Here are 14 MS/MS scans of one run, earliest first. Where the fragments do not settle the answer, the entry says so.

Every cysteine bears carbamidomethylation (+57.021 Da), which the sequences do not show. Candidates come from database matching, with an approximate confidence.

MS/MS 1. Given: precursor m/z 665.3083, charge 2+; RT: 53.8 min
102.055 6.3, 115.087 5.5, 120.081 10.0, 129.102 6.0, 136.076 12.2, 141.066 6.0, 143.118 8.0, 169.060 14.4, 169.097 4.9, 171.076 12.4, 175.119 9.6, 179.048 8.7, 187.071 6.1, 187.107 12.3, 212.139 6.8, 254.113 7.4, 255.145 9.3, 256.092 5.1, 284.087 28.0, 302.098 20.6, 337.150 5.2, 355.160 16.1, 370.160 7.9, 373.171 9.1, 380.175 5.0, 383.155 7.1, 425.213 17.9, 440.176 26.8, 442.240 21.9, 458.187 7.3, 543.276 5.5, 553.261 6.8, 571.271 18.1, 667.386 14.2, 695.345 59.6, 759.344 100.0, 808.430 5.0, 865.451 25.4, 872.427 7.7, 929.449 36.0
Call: EGDVGLP[Oxidation]GM[Oxidation]P[Oxidation]GPR
Posterior probability: 70%
Other possibilities: something unlisted, probability 30%
Annotated peaks: 102.055 a1 | 169.060 b2-H2O | 171.076 internal P[Oxidation]G | 175.119 y1 | 187.071 b2 | 255.145 y2-NH3 | 284.087 b3-H2O | 302.098 b3 | 380.175 y7^2 | 383.155 b4-H2O | 425.213 y4-NH3 | 440.176 b5-H2O | 442.240 y4 | 458.187 b5 | 543.276 a6 | 553.261 b6-H2O | 571.271 b6 | 695.345 y7-CH4SO | 759.344 y7 | 808.430 y8-CH4SO | 865.451 y9-CH4SO | 872.427 y8 | 929.449 y9

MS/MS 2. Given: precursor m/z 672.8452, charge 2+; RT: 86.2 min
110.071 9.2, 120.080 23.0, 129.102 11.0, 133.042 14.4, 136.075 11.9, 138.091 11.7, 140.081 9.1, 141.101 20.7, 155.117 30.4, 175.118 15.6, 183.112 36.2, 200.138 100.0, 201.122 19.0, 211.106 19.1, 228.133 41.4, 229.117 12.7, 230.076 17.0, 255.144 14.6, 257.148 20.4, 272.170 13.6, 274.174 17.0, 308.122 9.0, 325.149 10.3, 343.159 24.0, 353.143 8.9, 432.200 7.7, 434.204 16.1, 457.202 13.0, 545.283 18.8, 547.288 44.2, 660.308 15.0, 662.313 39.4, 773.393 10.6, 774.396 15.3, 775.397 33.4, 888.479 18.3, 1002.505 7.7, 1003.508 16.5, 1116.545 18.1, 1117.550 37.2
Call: NLNDLIDLCPR isolated at M+2
Posterior probability: 99%
Annotated peaks: 133.042 immonium C(cam) | 175.118 y1 | 200.138 a2 | 211.106 b2-NH3 | 228.133 b2 | 255.144 y2-NH3 | 272.170 y2 | 325.149 b3-NH3 | 343.159 internal LND | 432.200 y3 | 457.202 b4 | 545.283 y4 | 660.308 y5 | 773.393 y6 | 774.396 y6 13C | 775.397 y6 13C2

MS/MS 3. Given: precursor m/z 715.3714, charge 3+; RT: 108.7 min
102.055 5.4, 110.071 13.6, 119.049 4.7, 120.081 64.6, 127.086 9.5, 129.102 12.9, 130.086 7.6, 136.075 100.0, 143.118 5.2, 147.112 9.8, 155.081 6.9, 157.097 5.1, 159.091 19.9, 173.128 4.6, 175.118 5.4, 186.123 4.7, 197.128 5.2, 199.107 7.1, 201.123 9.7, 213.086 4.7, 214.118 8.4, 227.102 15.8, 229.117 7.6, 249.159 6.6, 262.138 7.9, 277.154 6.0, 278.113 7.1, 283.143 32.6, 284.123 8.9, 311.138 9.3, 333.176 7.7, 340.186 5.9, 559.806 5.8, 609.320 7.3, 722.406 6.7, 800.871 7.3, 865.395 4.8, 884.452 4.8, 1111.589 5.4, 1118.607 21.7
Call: GGYVEVVNVDPEVFNHLQK isolated at M+1
Posterior probability: 40%
Other possibilities: NVDLNHINGFKTTKEQSAK, probability 5%; GGYVEVVN[Deamidated]VDPEVFNHLQK, probability 5%; something unlisted, probability 50%
Annotated peaks, taking the likeliest candidate: 102.055 immonium E | 110.071 immonium H | 120.081 immonium F | 129.102 y1-H2O | 130.086 y1-NH3 | 136.075 immonium Y | 147.112 y1 | 186.123 internal VN-CO | 199.107 internal PE-CO | 201.123 internal VE-CO | 213.086 internal DP | 214.118 internal VN | 227.102 internal PE | 229.117 internal VE | 278.113 b3 | 1111.589 y9

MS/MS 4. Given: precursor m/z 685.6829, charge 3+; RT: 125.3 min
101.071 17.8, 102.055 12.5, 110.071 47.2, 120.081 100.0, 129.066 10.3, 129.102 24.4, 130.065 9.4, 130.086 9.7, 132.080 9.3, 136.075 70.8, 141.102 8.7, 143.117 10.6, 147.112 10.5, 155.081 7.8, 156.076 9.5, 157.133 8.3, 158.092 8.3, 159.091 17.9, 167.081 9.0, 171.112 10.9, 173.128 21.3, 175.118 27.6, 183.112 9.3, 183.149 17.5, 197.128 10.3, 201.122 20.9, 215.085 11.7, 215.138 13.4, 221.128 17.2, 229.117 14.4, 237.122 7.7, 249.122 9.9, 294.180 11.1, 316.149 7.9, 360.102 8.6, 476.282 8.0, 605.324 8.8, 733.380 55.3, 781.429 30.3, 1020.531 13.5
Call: LDEDALTYLSSLGAETSLR isolated at M+1
Posterior probability: 90%
Annotated peaks: 102.055 immonium E | 136.075 immonium Y | 158.092 y1-NH3 | 175.118 y1 | 201.122 a2 | 229.117 b2 | 360.102 internal DED | 476.282 y4 | 605.324 y5 | 733.380 y7 | 1020.531 y10

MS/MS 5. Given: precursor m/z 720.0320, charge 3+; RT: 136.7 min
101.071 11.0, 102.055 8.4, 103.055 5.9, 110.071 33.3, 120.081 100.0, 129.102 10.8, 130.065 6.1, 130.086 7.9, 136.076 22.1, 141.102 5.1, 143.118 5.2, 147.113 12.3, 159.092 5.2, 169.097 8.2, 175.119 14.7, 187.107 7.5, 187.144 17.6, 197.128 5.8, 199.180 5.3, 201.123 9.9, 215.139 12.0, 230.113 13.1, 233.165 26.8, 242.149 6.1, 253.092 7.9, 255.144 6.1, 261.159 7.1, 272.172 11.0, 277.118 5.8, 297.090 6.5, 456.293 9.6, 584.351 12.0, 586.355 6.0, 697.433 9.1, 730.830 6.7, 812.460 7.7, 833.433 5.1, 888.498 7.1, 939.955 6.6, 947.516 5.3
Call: LFQDEQHDLFADLQALPR isolated at M+2
Posterior probability: 90%
Annotated peaks: 101.071 immonium Q | 102.055 immonium E | 110.071 immonium H | 120.081 immonium F | 175.119 y1 | 233.165 a2 | 242.149 internal LQ | 253.092 internal HD | 255.144 y2-NH3 | 261.159 b2 | 272.172 y2 | 456.293 y4 | 584.351 y5 | 697.433 y6 | 812.460 y7 | 939.955 y16-NH3^2

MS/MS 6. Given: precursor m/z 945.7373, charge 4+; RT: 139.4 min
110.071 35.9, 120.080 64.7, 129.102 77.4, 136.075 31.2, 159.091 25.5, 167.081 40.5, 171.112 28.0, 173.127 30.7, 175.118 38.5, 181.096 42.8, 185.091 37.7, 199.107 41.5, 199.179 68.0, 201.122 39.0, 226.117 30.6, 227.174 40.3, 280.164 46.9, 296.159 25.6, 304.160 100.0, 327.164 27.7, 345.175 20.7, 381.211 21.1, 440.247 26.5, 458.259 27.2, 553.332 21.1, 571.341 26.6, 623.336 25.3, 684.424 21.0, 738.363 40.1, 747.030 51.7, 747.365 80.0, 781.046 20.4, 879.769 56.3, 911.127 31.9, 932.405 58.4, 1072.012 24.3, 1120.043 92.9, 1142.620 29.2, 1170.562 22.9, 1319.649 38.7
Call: LISGSLITDLEPSITPPTVIDDPTDKKPETWDER isolated at M+1
Posterior probability: 90%
Annotated peaks: 159.091 immonium W | 167.081 internal PS-H2O | 171.112 internal TP-CO | 173.127 internal IS-CO | 175.118 y1 | 181.096 internal TP-H2O | 185.091 internal PS | 199.107 internal TP | 199.179 a2 | 201.122 internal IS | 227.174 b2 | 296.159 internal TPP | 304.160 y2 | 327.164 internal TDK-H2O | 345.175 internal TDK | 440.247 b5-H2O | 458.259 b5 | 553.332 b6-H2O | 571.341 b6 | 623.336 internal PPTVID | 684.424 b7 | 747.030 y19^3 | 747.365 y19^3 13C | 879.769 y23^3 | 932.405 y7 | 1120.043 y19^2 | 1142.620 b11 | 1170.562 y20^2

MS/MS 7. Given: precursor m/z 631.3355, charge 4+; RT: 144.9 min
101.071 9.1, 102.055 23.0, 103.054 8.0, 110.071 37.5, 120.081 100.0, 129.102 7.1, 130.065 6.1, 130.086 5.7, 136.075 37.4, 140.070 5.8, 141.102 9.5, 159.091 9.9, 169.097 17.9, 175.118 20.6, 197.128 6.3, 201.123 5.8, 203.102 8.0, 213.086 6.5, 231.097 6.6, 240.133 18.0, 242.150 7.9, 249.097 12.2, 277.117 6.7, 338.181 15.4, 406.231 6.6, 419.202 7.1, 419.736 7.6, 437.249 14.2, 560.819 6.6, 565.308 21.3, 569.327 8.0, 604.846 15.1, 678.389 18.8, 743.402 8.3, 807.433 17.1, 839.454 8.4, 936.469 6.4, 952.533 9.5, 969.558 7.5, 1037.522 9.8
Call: QHLGIHGLLPAAFETEELQVYR isolated at M+1
Posterior probability: 99%
Annotated peaks: 101.071 a1 | 102.055 immonium E | 110.071 immonium H | 120.081 immonium F | 136.075 immonium Y | 141.102 internal PA-CO | 169.097 internal PA | 175.118 y1 | 203.102 internal ET-CO | 213.086 internal ET-H2O | 231.097 internal ET | 240.133 internal PAA | 242.150 internal LQ | 249.097 b2-NH3 | 277.117 internal FE | 338.181 y2 | 419.202 b4-NH3 | 419.736 b8-H2O^2 | 437.249 y3 | 560.819 b11-NH3^2 | 565.308 y4 | 569.327 b11^2 | 604.846 b12^2 | 678.389 y5 | 807.433 y6 | 839.454 b8-NH3 | 936.469 y7 | 952.533 b9-NH3 | 969.558 b9 | 1037.522 y8

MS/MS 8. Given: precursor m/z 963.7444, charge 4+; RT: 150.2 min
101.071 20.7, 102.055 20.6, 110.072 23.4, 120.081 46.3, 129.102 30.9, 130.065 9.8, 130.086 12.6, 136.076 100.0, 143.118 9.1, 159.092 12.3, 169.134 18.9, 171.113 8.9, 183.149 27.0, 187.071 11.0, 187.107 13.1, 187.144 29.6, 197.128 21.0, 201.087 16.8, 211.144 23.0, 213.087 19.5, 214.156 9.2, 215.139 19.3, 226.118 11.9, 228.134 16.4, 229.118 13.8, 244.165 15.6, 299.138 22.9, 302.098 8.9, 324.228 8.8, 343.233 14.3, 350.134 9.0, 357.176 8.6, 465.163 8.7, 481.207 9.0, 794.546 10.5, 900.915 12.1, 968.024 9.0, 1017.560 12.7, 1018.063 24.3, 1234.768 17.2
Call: YYATAVEIYGEDVETIVQEEDAQPLTEPIIKPVK isolated at M+1
Posterior probability: 60%
Other possibilities: something unlisted, probability 40%
Annotated peaks: 101.071 immonium Q | 102.055 immonium E | 129.102 y1-H2O | 130.086 y1-NH3 | 136.076 immonium Y | 299.138 a2 | 302.098 internal GED | 324.228 internal PII | 343.233 y3 | 350.134 internal YGE | 357.176 internal VQE | 465.163 internal YGED | 481.207 b4-H2O | 794.546 y7 | 968.024 y17^2 | 1017.560 y18^2 | 1018.063 y18^2 13C | 1234.768 y11

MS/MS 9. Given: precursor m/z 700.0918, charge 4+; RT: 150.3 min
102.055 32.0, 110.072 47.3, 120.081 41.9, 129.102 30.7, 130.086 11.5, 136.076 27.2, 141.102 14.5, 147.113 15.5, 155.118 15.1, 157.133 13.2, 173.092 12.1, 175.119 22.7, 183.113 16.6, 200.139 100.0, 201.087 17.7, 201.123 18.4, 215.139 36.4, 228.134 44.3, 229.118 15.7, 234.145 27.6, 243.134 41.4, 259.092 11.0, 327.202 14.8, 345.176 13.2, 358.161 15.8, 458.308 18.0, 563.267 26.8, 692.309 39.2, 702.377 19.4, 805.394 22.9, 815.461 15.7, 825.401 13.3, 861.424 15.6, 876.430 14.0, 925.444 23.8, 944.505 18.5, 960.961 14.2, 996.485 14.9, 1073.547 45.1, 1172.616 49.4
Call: LEVEKDELQHALDEAEAALEAEESK isolated at M+1
Posterior probability: 90%
Annotated peaks: 102.055 immonium E | 110.072 immonium H | 129.102 y1-H2O | 130.086 y1-NH3 | 147.113 y1 | 173.092 y3-H2O^2 | 215.139 a2 | 234.145 y2 | 243.134 b2 | 345.176 y3-H2O | 358.161 internal EVE | 563.267 y5 | 692.309 y6 | 805.394 y7 | 825.401 b14^2 | 876.430 y8 | 925.444 b16^2 | 960.961 b17^2 | 996.485 b18^2

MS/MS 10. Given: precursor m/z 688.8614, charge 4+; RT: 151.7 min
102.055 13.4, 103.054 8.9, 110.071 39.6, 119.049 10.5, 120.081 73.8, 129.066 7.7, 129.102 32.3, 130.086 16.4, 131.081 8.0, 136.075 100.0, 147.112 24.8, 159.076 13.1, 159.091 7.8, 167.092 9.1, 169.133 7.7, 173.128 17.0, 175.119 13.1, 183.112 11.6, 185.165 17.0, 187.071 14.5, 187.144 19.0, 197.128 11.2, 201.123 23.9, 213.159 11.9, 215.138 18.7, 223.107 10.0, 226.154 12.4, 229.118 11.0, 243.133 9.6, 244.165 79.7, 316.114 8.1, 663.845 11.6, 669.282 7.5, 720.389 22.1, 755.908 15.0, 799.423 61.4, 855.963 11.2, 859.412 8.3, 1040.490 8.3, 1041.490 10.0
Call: LTGEELFSYISALDSSHEITVTIPK isolated at M+2
Posterior probability: 90%
Annotated peaks: 102.055 immonium E | 110.071 immonium H | 120.081 immonium F | 129.102 y1-H2O | 130.086 y1-NH3 | 131.081 internal TG-CO | 136.075 immonium Y | 147.112 y1 | 159.076 internal TG | 173.128 internal IS-CO | 183.112 internal IS-H2O | 187.071 internal GE | 187.144 a2 | 197.128 b2-H2O | 201.123 internal IS | 215.138 b2 | 226.154 y2-H2O | 229.118 internal LD | 243.133 internal EL | 244.165 y2 | 316.114 internal GEE | 663.845 y12^2 | 720.389 y13^2 | 755.908 y14^2 | 799.423 y15^2 | 855.963 y16^2 | 859.412 b8-H2O | 1040.490 b9 | 1041.490 b9 13C

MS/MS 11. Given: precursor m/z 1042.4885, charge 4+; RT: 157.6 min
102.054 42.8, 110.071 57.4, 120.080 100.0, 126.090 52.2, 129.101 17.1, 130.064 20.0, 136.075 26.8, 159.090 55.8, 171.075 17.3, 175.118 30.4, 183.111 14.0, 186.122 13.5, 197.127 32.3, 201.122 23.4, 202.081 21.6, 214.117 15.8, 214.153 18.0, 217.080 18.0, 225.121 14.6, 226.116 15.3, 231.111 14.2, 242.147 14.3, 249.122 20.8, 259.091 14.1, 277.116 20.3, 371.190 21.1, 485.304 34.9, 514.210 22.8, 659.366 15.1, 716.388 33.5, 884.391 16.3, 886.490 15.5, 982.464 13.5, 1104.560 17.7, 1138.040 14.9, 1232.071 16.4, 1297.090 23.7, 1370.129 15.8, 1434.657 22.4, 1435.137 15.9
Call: QIEPTAEDLSN[Deamidated]VEFETSEEVDVVHTFDSMGLGEELLR isolated at M+1
Posterior probability: 85%
Other possibilities: QIEPTAEDLSNVEFETSEEVDVVHTFDSMGLGEELLR isolated at M+2, probability 5%
Deamidation and a 13C precursor both add about 1 Da.
Annotated peaks, taking the likeliest candidate: 102.054 immonium E | 110.071 immonium H | 120.080 immonium F | 175.118 y1 | 183.111 internal LS-H2O | 201.122 internal LS | 214.153 a2 | 217.080 internal SE | 225.121 b2-NH3 | 231.111 internal TF-H2O | 242.147 b2 | 249.122 internal TF | 259.091 internal EE | 277.116 internal EF | 371.190 b3 | 514.210 internal PTAED | 659.366 y5 | 716.388 y6 | 884.391 b8 | 886.490 y8 | 1104.560 y10 | 1138.040 y20^2 | 1232.071 y22^2 | 1370.129 y24^2 | 1434.657 y25^2

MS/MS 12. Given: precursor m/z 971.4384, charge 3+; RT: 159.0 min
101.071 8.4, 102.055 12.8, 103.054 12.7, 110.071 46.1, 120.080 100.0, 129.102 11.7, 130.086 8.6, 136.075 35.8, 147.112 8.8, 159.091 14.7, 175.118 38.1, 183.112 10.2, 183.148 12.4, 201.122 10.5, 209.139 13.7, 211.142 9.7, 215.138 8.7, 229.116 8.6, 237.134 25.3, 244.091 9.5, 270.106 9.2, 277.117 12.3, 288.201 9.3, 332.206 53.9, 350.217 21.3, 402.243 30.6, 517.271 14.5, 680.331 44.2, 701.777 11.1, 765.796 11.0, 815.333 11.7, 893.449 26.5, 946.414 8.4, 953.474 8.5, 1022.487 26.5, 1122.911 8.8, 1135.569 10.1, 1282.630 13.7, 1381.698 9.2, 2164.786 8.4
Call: HVLPDGMDDCNFEVFLENVYDNIR isolated at M+1
Posterior probability: 99%
Annotated peaks: 102.055 immonium E | 110.071 immonium H | 120.080 immonium F | 136.075 immonium Y | 175.118 y1 | 183.148 internal LP-CO | 201.122 internal EV-CO | 209.139 a2 | 211.142 internal LP | 229.116 internal EV | 237.134 b2 | 244.091 internal EN | 270.106 internal PDG | 277.117 internal FE | 288.201 y2 | 332.206 b3-H2O | 350.217 b3 | 402.243 y3 | 517.271 y4 | 680.331 y5 | 765.796 b13^2 | 815.333 b14^2 | 893.449 y7 | 1022.487 y8 | 1135.569 y9 | 1282.630 y10 | 1381.698 y11

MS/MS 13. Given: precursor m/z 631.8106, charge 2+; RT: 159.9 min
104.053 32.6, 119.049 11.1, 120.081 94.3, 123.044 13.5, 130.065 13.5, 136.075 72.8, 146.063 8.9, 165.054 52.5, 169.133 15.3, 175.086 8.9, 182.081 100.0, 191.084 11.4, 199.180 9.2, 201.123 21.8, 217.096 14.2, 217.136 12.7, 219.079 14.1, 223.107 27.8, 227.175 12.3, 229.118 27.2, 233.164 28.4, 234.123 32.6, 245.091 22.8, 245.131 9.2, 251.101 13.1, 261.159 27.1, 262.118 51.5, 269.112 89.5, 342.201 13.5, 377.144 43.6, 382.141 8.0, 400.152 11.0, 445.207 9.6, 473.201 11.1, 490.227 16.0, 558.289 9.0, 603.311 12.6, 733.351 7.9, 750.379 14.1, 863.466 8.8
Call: NFDLLFLMSY
Posterior probability: 99%
Termini: one end was not made by the enzyme
Annotated peaks: 104.053 immonium M | 120.081 immonium F | 136.075 immonium Y | 182.081 y1 | 191.084 internal MS-CO | 199.180 internal LL-CO | 201.123 internal DL-CO | 217.136 internal LM-CO | 219.079 internal MS | 227.175 internal LL | 229.118 internal DL | 233.164 internal LF-CO | 234.123 a2 | 245.091 b2-NH3 | 245.131 internal LM | 251.101 y2-H2O | 261.159 internal LF | 262.118 b2 | 269.112 y2 | 342.201 internal DLL | 377.144 b3 | 382.141 y3-H2O | 400.152 y3 | 473.201 b4-NH3 | 490.227 b4 | 603.311 b5 | 733.351 b6-NH3 | 750.379 b6 | 863.466 b7

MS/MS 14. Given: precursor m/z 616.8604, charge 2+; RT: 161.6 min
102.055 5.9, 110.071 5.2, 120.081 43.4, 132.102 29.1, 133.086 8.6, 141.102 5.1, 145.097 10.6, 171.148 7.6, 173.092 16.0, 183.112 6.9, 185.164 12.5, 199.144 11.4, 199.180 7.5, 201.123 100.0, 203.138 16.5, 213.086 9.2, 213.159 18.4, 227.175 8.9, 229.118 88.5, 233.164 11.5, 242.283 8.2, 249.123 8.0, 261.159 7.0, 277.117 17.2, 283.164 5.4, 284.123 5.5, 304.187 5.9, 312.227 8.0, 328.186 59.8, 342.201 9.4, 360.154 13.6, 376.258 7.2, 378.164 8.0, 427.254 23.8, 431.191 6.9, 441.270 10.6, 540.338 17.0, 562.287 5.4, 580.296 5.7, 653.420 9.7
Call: DLVVLLFETAL
Posterior probability: 99%
Termini: one end was not made by the enzyme
Annotated peaks: 102.055 immonium E | 120.081 immonium F | 132.102 y1 | 145.097 internal TA-CO | 171.148 internal VV-CO | 173.092 internal TA | 185.164 internal LV-CO | 199.144 internal VV | 199.180 internal LL-CO | 201.123 a2 | 203.138 y2 | 213.159 internal LV | 227.175 internal LL | 229.118 b2 | 233.164 internal LF-CO | 249.123 internal FE-CO | 261.159 internal LF | 277.117 internal FE | 304.187 y3 | 312.227 internal LVV | 328.186 b3 | 360.154 internal FET-H2O | 378.164 internal FET | 427.254 b4 | 540.338 b5 | 562.287 y5-H2O | 580.296 y5 | 653.420 b6

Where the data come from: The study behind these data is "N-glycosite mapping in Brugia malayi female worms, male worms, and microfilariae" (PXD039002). Source species: Brugia malayi. Recorded for this sample: material: microfilariae; time: microfilariae; treatment: PNGase F deglycosylation in 18O water; extract: total tryptic peptides (no enrichment). The proteins had been digested by trypsin. Mass spectrometer Q Exactive, fragmentation HCD.